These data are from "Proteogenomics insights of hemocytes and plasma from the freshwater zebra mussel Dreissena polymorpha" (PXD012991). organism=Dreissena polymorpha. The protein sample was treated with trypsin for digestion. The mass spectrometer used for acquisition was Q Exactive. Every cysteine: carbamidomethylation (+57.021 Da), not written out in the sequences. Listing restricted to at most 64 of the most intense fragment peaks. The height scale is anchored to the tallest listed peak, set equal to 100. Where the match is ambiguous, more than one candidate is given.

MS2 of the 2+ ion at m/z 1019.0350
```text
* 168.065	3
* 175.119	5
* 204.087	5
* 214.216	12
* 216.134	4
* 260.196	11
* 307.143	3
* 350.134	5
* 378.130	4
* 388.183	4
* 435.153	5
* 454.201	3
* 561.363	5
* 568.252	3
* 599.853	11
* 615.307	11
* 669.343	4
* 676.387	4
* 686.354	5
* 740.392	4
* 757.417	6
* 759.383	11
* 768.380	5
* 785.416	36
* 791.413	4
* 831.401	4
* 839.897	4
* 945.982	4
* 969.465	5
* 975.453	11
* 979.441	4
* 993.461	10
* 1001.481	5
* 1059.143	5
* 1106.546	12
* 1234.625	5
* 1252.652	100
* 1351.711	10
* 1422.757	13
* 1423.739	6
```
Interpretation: SKGDNIAVPHNLDDTTVLK, probability 99%
PTMs: none
Chemical formula: C87H145N25O31
Error: +0.8 ppm
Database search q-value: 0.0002
Measured neutral mass: 2036.055 Da
Residues the ladder does not order: S1-K2, G3-D4, N5-I6, P9-L12
Fragment matches:
```text
* 168.065	3 [unassigned]
* 175.119	5 [unassigned]
* 204.087	5 [unassigned]
* 214.216	12 [unassigned]
* 216.134	4 [b2]
* 260.196	11 [y2]
* 307.143	3 [unassigned]
* 350.134	5 [unassigned]
* 378.130	4 [unassigned]
* 388.183	4 [b4]
* 435.153	5 [unassigned]
* 454.201	3 [unassigned]
* 561.363	5 [y5]
* 568.252	3 [unassigned]
* 599.853	11 [unassigned]
* 615.307	11 [b6]
* 669.343	4 [unassigned]
* 676.387	4 [y6]
* 686.354	5 [b7]
* 740.392	4 [unassigned]
* 757.417	6 [a8]
* 759.383	11 [unassigned]
* 768.380	5 [b8-17]
* 785.416	36 [b8]
* 791.413	4 [y7]
* 831.401	4 [b16-17^2]
* 839.897	4 [b16^2]
* 945.982	4 [b18^2]
* 969.465	5 [unassigned]
* 975.453	11 [unassigned]
* 979.441	4 [unassigned]
* 993.461	10 [unassigned]
* 1001.481	5 [unassigned]
* 1059.143	5 [unassigned]
* 1106.546	12 [unassigned]
* 1234.625	5 [y11-18]
* 1252.652	100 [y11]
* 1351.711	10 [y12]
* 1422.757	13 [y13]
* 1423.739	6 [unassigned]
```